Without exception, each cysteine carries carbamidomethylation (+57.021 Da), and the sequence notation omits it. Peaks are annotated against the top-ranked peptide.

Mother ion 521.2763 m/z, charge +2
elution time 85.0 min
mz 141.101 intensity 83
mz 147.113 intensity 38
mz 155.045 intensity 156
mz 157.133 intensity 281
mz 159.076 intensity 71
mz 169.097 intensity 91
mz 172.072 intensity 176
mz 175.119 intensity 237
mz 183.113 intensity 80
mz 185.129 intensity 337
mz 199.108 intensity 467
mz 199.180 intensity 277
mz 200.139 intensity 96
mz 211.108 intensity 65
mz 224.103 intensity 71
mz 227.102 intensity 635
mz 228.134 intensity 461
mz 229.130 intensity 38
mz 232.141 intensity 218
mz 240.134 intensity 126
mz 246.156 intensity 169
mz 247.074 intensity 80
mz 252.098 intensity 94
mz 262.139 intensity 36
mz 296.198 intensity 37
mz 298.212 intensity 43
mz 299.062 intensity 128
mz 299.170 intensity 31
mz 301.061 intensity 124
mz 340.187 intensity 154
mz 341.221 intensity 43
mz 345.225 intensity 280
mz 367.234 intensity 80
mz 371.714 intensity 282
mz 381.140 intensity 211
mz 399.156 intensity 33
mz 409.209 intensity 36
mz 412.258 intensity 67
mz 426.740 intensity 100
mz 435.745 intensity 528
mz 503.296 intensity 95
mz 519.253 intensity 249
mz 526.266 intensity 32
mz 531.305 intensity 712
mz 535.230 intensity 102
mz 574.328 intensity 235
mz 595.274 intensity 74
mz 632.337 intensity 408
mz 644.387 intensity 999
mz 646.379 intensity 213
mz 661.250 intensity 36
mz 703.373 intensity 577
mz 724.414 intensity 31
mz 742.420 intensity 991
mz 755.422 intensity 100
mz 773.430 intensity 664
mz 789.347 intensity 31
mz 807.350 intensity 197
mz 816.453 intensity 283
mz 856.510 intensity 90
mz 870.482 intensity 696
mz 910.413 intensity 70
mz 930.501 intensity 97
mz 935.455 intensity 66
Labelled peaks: {"b2-NH3+": 155.045, "b2+": 172.072, "y1+": 175.119, "y2-NH3+": 229.130, "y2+": 246.156, "b3-NH3+": 252.098, "int(PEL)": 340.187, "y3+": 345.225, "b4-NH3+": 381.140, "y7-H2O++": 426.740, "y7++": 435.745, "int(PELW)": 526.266, "y4+": 531.305, "y5+": 644.387, "y6-H2O+": 755.422, "y6+": 773.430, "y7+": 870.482}
Rank 1: GNPELWVAR (prob. 99%)
Monoisotopic mass: 1040.5403 Da
Taxon: Bdellovibrio bacteriovorus

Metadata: Sample details: organism: Bdellovibrio bacteriovorus; material: cells; extract: whole cell extract; method: Q Exactive, HCD, 120 min gradient. Digestion enzyme: trypsin. Ion dissociation was performed by HCD.